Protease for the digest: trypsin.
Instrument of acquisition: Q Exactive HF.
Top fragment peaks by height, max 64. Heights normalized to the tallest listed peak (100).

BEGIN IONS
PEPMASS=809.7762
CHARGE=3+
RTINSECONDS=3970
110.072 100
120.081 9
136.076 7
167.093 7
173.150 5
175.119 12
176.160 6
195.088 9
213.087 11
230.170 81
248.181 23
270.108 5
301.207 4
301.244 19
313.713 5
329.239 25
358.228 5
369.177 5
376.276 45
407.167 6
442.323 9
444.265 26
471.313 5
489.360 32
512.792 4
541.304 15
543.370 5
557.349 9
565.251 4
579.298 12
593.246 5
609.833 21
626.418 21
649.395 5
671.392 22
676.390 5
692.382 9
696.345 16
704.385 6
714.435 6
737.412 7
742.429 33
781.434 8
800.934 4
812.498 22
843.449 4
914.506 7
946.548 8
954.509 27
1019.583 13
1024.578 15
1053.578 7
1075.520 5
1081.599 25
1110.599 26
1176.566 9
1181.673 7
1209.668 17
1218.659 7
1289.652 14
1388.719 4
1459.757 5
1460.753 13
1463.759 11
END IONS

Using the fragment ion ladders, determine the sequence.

In neutral form, the 3+ precursor at m/z 809.7762 has a mass of 2426.307 Da.

y-ion ladder, read starting at the C-terminus, from H2O plus a proton (19.018):
y1 376.276: +357.258 = K(+229.16)
y2 489.360: +113.084 = L/I
y3 626.418: +137.058 = H
y4 812.498: +186.080 = W
y6 1024.578: +212.080 = a mass that would fit D + P
y7 1081.599: +57.021 = G
y8 1218.659: +137.060 = H
What remains between the final y ion and the whole peptide (MH+)? 1208.66 = an unread stretch

b-ion ladder, read starting at the N-terminus, from a single proton (1.007):
b1 329.239: +328.232 = V with the terminal +229.16
b2 444.265: +115.026 = D
b3 557.349: +113.084 = L/I
b4 671.392: +114.043 = N
b5 742.429: +71.037 = A
b7 954.509: +212.080 = a mass that would fit D + P
b8 1053.578: +99.069 = V
b9 1110.599: +57.021 = G
b10 1209.668: +99.069 = V

That gives [TMT6plex]-VDLNA(212.080 Da)VGVHG(212.080 Da)WHLK[TMT6plex]; these steps do not settle the rest. I and L are not distinguished.

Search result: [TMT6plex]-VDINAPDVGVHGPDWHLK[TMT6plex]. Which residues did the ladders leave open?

212.080 Da is PD, whose residues add up to 212.080.
212.080 Da is PD, whose residues add up to 212.080.
Calculated mass 2426.311 Da; observed 2426.307 Da.

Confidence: 99%
Annotation: imm(H) 110.072 | internal-HG-CO 167.093 | internal-HG 195.088 | internal-PD 213.087 | tag ion 230.170 | internal-GPD 270.108 | a1 301.244 | y3++ 313.713 | b1 329.239 | internal-PDVG 369.177 | y1 376.276 | internal-HGPD 407.167 | b2 444.265 | y2 489.360 | y6++ 512.792 | y7++ 541.304 | b3 557.349 | y8++ 609.833 | y3 626.418 | b4 671.392 | a5 714.435 | y11++ 737.412 | b5 742.429 | y4 812.498 | y13++ 843.449 | b7 954.509 | y6 1024.578 | b8 1053.578 | y7 1081.599 | b9 1110.599 | a10 1181.673 | b10 1209.668 | y8 1218.659